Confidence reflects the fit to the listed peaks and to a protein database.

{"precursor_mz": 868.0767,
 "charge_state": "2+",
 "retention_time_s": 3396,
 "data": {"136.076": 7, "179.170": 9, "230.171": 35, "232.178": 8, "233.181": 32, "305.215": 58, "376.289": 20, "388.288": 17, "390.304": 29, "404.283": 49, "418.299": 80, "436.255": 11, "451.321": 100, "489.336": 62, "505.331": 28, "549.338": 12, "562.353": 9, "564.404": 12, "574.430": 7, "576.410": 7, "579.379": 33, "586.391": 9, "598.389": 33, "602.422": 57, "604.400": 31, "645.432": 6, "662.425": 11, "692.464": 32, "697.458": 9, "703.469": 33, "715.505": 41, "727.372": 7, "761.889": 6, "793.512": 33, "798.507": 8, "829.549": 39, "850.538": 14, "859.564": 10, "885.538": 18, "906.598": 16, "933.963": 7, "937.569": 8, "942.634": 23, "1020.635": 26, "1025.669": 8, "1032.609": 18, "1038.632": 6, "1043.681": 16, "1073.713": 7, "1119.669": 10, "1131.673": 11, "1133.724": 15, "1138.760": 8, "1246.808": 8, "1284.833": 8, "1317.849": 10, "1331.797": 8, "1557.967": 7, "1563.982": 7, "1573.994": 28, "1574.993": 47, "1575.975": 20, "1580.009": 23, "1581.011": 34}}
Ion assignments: 451.32 [y1], 418.30 [b1], 489.34 [b2], 305.22 [tag ion], 602.42 [b3], 715.51 [b4], 829.55 [b5], 579.38 [y2], 793.51 [y4], 692.46 [y3], 390.30 [a1], 1020.64 [y6], 942.63 [b6], 1043.68 [b7], 906.60 [y5], 1133.72 [y7], 1317.85 [y9], 859.56 [precursor-17^2], 562.35 [y2-17], 1138.76 [b8-18], 1284.83 [b9], 1246.81 [y8], 1025.67 [b7-18], 574.43 [a3]
ID: (tmtpro)-LALLNLTLQK(tmtpro)
Probability correct: 99%
Modifications: a TMTpro tag on the N-terminus and a TMTpro tag on K10; Elemental formula: C68[13C]14H145N15[15N]4O20; Calculated monoisotopic mass: 1734.1264 Da; Bond coverage: 9 of 9; Protein: Nuclear pore complex protein Nup205 (NUP205, Q92621); Residues: 850-859; Specificity: one end was not made by the enzyme

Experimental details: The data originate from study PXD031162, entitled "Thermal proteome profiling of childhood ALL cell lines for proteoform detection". The sample under study is from Homo sapiens. The sample: material: cells; health: childhood B cell precursor acute lymphoblastic leukemia; extract: soluble protein after heat treatment; fraction: 56. Proteins were digested with trypsin. Mass spectrometer Q Exactive HF, fragmentation HCD.